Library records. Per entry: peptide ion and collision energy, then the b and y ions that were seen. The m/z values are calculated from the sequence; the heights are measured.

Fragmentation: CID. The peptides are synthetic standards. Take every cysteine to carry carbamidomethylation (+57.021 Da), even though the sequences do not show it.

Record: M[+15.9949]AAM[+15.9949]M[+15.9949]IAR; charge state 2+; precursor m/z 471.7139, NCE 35
175.119; 27.00 y1
219.080; 58.98 b2
246.156; 50.00 y2
290.117; 24.00 b3
327.159; 13.00 y5^2
359.240; 43.99 y3
362.678; 32.01 y6^2
398.196; 18.01 y7^2
437.152; 26.00 b4
506.276; 37.99 y4
584.188; 8.00 b5
653.311; 87.01 y5
697.272; 7.00 b6
724.348; 100.00 y6
768.309; 14.00 b7
795.385; 6.00 y7

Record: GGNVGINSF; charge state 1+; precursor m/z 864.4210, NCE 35
328.162; 3.00 b4
367.161; 3.00 y3
385.183; 3.00 b5
480.245; 15.00 y4
498.267; 43.99 b6
537.267; 20.00 y5
612.310; 17.00 b7
636.335; 25.00 y6
699.342; 100.00 b8
750.378; 13.00 y7

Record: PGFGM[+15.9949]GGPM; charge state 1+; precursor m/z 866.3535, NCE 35
247.111; 25.00 y2
302.150; 11.36 b3
304.133; 11.36 y3
359.171; 15.91 b4
361.154; 15.91 y4
506.207; 81.84 b5
508.189; 25.00 y5
563.228; 20.46 b6
565.211; 63.62 y6
620.250; 100.00 b7
712.279; 93.16 y7
717.302; 34.08 b8
769.301; 45.46 y8

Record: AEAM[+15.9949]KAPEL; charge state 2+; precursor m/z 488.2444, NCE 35
201.087; 26.00 b2
261.145; 2.00 y2
272.124; 7.00 b3
358.197; 75.98 y3
388.205; 100.00 y7^2
419.159; 10.00 b4
422.697; 62.01 b8^2
429.234; 8.00 y4
452.726; 5.00 y8^2
547.254; 13.00 b5
557.329; 17.00 y5
618.292; 62.01 b6
704.365; 18.01 y6
715.344; 5.00 b7
775.402; 56.98 y7
844.387; 20.00 b8

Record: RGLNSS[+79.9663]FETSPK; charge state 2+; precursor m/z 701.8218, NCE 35
214.130; 6.00 b2
244.166; 60.01 y2
327.214; 18.99 b3
331.198; 33.01 y3
348.147; 8.00 b6^2
354.682; 6.00 y6^2
421.681; 8.00 b7^2
432.245; 100.00 y4
438.181; 10.00 y7^2
441.257; 21.00 b4
481.697; 4.00 y8^2
486.203; 12.00 b8^2
528.289; 28.00 b5
536.727; 7.00 b9^2
538.718; 75.00 y9^2
561.288; 20.00 y5
580.243; 16.00 b10^2
595.260; 10.00 y10^2
623.771; 6.00 y11^2
628.769; 30.00 b11^2
695.287; 1.00 b6
708.356; 25.00 y6
842.356; 3.00 b7
875.355; 10.00 y7
962.387; 3.00 y8
971.398; 49.00 b8
1072.446; 7.00 b9
1076.430; 6.00 y9
1159.478; 9.00 b10
1189.514; 6.00 y10
1246.535; 2.00 y11
1256.531; 6.00 b11

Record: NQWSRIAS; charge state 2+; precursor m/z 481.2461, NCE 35
177.087; 5.00 y2
243.109; 29.00 b2
290.171; 2.00 y3
336.664; 1.00 b5^2
393.206; 20.00 b6^2
424.225; 6.00 y7^2
429.188; 100.00 b3
446.272; 5.00 y4
516.220; 3.00 b4
533.304; 21.00 y5
672.321; 7.00 b5
719.383; 56.98 y6
785.405; 16.00 b6
847.442; 2.00 y7
856.442; 5.00 b7

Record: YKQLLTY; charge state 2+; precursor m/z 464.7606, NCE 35
182.081; 66.99 y1
283.129; 98.00 y2
292.166; 24.00 b2
374.224; 13.00 b6^2
383.229; 1.00 y6^2
396.213; 31.01 y3
420.224; 8.00 b3
509.297; 5.00 y4
533.308; 41.99 b4
637.356; 30.00 y5
646.392; 96.00 b5
747.440; 100.00 b6
765.451; 9.00 y6

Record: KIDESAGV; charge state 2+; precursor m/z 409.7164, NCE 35
118.086; 5.00 y1
175.108; 49.00 y2
242.186; 14.00 b2
246.145; 9.00 y3
322.666; 2.00 b6^2
333.177; 21.00 y4
351.177; 17.00 b7^2
357.213; 16.00 b3
462.219; 14.00 y5
486.256; 27.00 b4
573.288; 15.00 b5
577.246; 24.00 y6
644.325; 100.00 b6
701.346; 81.98 b7

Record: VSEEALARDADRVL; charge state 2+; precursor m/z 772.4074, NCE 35
387.271; 60.99 y3
445.193; 2.00 b4
458.254; 2.00 y8^2
502.298; 5.00 y4
516.230; 3.00 b5
550.315; 48.00 y10^2
573.336; 64.01 y5
579.275; 2.00 b11^2
614.836; 50.98 y11^2
657.326; 77.98 b12^2
679.357; 4.00 y12^2
688.362; 14.00 y6
700.351; 3.00 b7
706.860; 27.00 b13^2
722.873; 6.00 y13^2
856.452; 11.00 b8
915.501; 1.00 y8
971.479; 73.00 b9
1028.585; 2.00 y9
1042.516; 5.00 b10
1157.543; 100.00 b11
1313.644; 2.00 b12

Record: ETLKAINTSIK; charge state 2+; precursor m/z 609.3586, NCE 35
437.771; 17.65 y8^2
448.277; 5.88 y4
494.314; 35.30 y9^2
543.314; 11.77 b5
544.837; 35.30 y10^2
562.320; 23.54 y5
675.404; 41.19 y6
746.441; 100.00 y7
874.536; 29.42 y8
987.620; 5.88 y9
1071.604; 5.88 b10

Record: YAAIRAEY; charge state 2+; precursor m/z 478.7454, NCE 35
182.081; 25.00 y1
235.108; 48.00 b2
306.145; 14.00 b3
311.124; 1.00 y2
361.695; 3.00 y6^2
382.161; 4.00 y3
388.208; 18.99 b7^2
397.214; 6.00 y7^2
419.229; 5.00 b4
538.262; 18.99 y4
575.330; 5.00 b5
646.367; 6.00 b6
651.346; 18.99 y5
722.383; 100.00 y6
775.410; 36.01 b7
793.420; 10.00 y7

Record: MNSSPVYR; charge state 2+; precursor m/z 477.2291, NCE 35
175.119; 11.11 y1
267.655; 2.78 y4^2
333.123; 13.89 b3
338.182; 22.22 y2
420.155; 50.00 b4
437.251; 13.89 y3
517.208; 1.39 b5
534.303; 100.00 y4
616.276; 8.33 b6
621.336; 38.89 y5
779.339; 6.95 b7